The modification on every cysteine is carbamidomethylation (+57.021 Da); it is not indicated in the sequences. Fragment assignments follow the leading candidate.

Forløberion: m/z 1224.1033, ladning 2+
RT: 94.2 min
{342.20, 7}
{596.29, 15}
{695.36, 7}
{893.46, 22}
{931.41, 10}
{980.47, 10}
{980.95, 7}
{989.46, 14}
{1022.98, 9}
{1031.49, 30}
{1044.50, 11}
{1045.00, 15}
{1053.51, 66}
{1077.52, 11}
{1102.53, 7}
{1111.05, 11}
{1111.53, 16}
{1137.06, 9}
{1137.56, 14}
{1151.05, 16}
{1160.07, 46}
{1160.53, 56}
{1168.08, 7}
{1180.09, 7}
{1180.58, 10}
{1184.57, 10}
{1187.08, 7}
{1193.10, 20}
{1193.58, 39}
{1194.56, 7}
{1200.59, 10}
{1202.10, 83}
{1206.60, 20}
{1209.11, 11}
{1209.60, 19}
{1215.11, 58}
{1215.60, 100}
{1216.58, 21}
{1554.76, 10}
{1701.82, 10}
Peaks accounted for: none made
Proposed sequence: unknown
Precursor neutral mass: 2446.192 Da

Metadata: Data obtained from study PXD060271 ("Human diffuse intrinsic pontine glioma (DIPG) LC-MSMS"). The sample was taken from Homo sapiens. Digested with trypsin. Note that the data were acquired on Q Exactive HF with HCD fragmentation.